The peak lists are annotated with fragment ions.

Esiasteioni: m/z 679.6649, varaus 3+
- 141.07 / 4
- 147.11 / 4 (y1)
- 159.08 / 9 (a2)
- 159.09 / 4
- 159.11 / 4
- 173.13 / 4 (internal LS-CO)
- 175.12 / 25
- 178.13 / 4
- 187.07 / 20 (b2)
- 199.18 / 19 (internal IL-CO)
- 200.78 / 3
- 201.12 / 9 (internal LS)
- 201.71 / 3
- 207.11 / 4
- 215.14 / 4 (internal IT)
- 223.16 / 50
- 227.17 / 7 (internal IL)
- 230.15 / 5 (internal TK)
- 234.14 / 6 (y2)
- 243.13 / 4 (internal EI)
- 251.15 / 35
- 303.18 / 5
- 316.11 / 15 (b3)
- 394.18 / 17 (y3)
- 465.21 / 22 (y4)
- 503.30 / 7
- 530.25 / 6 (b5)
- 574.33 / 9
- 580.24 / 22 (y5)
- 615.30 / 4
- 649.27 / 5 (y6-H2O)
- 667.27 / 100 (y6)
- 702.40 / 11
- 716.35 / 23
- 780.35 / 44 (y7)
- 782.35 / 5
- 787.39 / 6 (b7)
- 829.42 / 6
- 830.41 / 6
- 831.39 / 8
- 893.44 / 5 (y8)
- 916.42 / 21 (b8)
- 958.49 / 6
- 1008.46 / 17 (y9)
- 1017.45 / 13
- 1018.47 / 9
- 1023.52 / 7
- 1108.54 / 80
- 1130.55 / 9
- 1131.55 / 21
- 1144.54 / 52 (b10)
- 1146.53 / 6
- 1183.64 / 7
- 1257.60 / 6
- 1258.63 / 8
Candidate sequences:
* GEEITKEEIDILSDAC(+57.02)SK [confident, 99%]
Modifications: carbamidomethylation on C16
Theoretical neutral mass: 2035.9620 Da
Share of listed intensity explained: 52%
Bond coverage: 14 of 17
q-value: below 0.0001
Organism: Mus musculus
Measured neutral mass: 2035.973 Da
Order not shown by the fragments: G1-E2, I4-T5, K6-E7

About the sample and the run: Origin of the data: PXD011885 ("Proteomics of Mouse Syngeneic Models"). The biological material was derived from Mus musculus. Lysis in 100 mM sodium carbonate; 20,000 g pellet as membrane fraction solubilised in RIPA; FASP digestion with trypsin/LysC; nano-LC C18 EASY-Spray column on Q Exactive, label-free (LFQ). Sample details: strain: RENCA; tumor type: renal cancer; extract: membrane-enriched fraction. The proteins were cleaved with trypsin. Fragmentation by HCD; spectra measured on Q Exactive.